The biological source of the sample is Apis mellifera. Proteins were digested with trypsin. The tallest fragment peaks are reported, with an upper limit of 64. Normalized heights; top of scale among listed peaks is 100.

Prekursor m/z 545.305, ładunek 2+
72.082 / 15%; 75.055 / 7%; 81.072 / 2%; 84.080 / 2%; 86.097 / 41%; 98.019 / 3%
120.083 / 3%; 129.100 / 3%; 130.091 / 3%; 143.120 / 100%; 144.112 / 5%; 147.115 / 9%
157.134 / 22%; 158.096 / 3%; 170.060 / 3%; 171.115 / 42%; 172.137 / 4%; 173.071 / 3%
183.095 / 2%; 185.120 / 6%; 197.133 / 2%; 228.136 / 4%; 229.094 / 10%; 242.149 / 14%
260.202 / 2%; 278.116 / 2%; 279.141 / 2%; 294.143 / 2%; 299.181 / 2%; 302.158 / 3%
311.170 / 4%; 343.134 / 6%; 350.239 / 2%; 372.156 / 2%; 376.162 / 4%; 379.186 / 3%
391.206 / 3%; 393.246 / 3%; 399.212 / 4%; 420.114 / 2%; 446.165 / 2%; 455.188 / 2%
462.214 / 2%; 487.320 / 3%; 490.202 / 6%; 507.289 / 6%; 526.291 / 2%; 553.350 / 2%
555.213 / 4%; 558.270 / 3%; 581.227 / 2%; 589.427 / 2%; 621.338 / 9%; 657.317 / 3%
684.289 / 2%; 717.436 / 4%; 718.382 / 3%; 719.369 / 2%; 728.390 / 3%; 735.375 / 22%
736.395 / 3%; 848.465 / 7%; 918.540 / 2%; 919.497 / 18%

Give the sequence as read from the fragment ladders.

At charge 2+, a precursor m/z of 545.305 gives a neutral mass of 1088.595 Da.

The y ladder begins at 19.018 (water plus a proton) and is read from the C-terminus:
y1 147.115: +128.097 = K
y3 393.246: +246.131 = a gap (could be F + V, in either order)
y4 507.289: +114.043 = N
y5 621.338: +114.049 = N
y6 735.375: +114.037 = N
y7 848.465: +113.090 = L/I
y8 919.497: +71.032 = A
MH+ - last y ion: 170.11 = a gap (could be A + V, or G + L/I, in either order)

Stepping through the b ions from the N-terminus, beginning from a proton (1.007):
b2 171.115: +170.108 = a gap (could be A + V, or G + L/I, in either order)
b3 242.149: +71.034 = A

What the steps support is [gap 170.108]ALNNN[gap 246.131]K; they leave the rest open. L stands for leucine or isoleucine, which have the same mass.

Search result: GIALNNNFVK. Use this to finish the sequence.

170.108: GI, 170.106 by calculation
246.131: FV, 246.137 by calculation
Whole peptide: calculated 1088.598 Da, measured 1088.595.

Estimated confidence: almost certain, 99%
Peak identities:
| m/z | ion |
|---|---|
| 147.115 | y1 +K |
| 393.246 | y3 +FV |
| 507.289 | y4 +N |
| 621.338 | y5 +N |
| 311.170 | y5^2 |
| 735.375 | y6 +N |
| 848.465 | y7 +L |
| 919.497 | y8 +A |
| 171.115 | b2 +GI |
| 242.149 | b3 +A |
| 129.100 | y1-H2O |
| 130.091 | y1-NH3 |
| 143.120 | a2 |
| 228.136 | internal LN |
| 229.094 | internal NN |
| 343.134 | internal NNN |
| 376.162 | internal NNF |
| 490.202 | internal NNNF |
| 72.082 | imm V |
| 84.080 | imm K-NH3 |
| 86.097 | imm L/I |
| 120.083 | imm F |